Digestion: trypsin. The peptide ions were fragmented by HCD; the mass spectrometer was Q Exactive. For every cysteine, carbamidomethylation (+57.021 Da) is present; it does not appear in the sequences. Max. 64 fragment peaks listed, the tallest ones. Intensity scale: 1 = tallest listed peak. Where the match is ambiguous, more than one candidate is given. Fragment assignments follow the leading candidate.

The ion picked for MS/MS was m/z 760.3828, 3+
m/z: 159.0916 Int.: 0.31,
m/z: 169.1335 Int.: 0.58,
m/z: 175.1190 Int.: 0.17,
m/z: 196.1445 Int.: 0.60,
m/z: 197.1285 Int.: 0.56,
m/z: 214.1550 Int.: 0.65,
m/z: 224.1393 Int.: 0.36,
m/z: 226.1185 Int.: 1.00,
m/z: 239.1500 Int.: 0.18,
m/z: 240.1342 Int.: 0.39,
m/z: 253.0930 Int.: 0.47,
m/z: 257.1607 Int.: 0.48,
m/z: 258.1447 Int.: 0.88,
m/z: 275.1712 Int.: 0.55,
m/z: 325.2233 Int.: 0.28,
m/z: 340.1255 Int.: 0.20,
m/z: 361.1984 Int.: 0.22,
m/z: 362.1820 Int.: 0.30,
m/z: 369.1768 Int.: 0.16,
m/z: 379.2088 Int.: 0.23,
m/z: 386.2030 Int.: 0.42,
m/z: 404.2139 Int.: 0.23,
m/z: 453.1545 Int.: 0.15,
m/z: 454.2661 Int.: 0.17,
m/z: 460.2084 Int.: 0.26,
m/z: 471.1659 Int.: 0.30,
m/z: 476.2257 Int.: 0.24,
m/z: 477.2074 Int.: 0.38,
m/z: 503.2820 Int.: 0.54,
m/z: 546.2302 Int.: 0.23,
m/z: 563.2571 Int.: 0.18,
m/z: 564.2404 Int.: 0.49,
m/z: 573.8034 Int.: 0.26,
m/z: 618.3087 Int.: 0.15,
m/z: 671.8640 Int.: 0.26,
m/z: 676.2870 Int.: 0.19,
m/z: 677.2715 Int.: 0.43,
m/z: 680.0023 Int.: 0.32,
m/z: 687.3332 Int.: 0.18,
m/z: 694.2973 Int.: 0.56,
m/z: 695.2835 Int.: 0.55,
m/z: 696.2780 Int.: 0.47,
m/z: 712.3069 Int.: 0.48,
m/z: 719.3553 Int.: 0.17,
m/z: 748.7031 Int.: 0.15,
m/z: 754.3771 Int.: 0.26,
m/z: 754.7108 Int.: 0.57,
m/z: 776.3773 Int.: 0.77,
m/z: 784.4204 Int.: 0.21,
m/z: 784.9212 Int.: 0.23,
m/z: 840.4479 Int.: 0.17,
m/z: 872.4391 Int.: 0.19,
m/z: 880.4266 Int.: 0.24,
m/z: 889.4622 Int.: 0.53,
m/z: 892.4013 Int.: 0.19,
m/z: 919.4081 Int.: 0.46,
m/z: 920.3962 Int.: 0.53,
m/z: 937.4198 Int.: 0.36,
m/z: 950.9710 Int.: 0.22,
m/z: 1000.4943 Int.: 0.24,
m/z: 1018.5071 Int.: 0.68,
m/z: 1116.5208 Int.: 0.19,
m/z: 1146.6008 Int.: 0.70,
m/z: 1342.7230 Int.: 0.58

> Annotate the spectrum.
mz,ion
169.13,int PV-CO
197.13,int PV
214.16,a2
224.14,b2-H2O
226.12,int PQ
253.09,int HD
257.16,y2-H2O
258.14,y2-NH3
275.17,y2
325.22,int PVK
340.13,int HDS
361.20,b3-H2O
362.18,b3-NH3
379.21,b3
386.20,y3-H2O
404.21,y3
454.27,int PVKE
460.21,b8-H2O 2+
471.17,int HDSM
476.23,b4-H2O
477.21,b4-NH3
503.28,y4
563.26,b5-H2O
564.24,b5-NH3
573.80,y10 2+
618.31,y5
671.86,y12 2+
680.00,y18 3+
687.33,b12-NH3 2+
694.30,b6-H2O
695.28,b6-NH3
712.31,b6
719.36,y6
754.38,precursor-H2O 3+
754.71,precursor-NH3 3+
776.38,y7
784.42,y14 2+
784.92,y14 2+ isotope
872.44,y8-NH3
880.43,b16-NH3 2+
889.46,y8
919.41,b8-H2O
920.40,b8-NH3
937.42,b8
950.97,y17 2+
1000.49,y9-H2O
1018.51,y9
1116.52,b10-NH3
1146.60,y10
1342.72,y12

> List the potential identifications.
QIHDSMPQPVKELGTDVEQK
Confidence: high, 99%
Competing matches: none close